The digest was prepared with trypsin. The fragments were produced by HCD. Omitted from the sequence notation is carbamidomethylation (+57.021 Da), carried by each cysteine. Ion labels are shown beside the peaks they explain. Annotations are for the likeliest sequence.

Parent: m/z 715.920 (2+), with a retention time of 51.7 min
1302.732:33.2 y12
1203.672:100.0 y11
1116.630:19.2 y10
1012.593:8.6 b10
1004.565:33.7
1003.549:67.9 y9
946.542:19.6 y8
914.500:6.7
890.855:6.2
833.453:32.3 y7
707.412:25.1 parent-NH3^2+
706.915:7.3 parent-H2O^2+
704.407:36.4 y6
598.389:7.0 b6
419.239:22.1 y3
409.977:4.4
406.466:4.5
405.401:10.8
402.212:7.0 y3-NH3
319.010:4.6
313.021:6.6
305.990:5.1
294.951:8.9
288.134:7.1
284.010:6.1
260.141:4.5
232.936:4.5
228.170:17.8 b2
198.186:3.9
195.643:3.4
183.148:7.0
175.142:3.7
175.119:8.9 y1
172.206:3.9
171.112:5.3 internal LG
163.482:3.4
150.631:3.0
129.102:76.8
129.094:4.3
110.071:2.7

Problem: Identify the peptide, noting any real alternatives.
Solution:
  KVSLGLEATLPFR - confident, 99%

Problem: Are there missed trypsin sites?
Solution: Uncut after K1; total 1.

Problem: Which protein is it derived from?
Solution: Protocadherin alpha-C2 (PCDHAC2, Q9Y5I4), residues 399 to 411.